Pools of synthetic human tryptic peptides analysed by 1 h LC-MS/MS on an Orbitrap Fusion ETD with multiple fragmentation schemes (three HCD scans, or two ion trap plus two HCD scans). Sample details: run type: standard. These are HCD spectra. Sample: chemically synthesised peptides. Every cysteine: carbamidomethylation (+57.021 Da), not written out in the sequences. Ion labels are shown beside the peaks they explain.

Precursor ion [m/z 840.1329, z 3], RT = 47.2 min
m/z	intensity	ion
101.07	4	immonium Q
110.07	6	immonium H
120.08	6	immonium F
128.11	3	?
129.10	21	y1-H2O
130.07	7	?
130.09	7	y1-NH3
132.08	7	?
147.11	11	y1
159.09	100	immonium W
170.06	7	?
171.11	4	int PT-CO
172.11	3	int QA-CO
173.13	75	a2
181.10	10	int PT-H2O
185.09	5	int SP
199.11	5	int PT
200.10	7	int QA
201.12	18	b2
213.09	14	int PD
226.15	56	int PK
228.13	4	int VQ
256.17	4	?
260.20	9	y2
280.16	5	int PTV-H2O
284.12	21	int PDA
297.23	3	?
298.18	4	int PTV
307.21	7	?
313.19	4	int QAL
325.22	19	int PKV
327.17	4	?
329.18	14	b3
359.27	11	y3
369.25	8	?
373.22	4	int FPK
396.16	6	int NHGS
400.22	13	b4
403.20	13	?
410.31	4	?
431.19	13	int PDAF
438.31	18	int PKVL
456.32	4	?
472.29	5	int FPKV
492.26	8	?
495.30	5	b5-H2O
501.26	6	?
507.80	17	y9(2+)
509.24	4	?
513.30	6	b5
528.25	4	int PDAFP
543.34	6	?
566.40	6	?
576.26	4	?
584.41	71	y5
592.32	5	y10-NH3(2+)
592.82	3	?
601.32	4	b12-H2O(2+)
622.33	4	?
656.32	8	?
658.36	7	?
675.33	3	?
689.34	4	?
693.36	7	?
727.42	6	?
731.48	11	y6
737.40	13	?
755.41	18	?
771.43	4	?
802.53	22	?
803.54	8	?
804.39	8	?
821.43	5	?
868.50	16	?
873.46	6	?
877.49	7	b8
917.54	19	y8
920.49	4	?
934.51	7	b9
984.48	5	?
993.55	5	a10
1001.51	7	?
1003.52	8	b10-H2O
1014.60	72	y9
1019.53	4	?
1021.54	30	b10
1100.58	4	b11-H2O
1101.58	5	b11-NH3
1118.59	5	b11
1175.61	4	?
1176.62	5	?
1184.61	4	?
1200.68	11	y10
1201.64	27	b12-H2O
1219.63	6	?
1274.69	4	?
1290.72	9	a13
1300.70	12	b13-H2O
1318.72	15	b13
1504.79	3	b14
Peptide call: TVQALLNHGSPTVWPDAFPKVLK (99%)
Modifications: none
Formula: C118H184N30O31
Calculated monoisotopic mass: 2517.3744 Da
Precursor mass error: +1.0 ppm
Backbone bonds with an ion: 16 of 22
Neutral mass: 2517.377 Da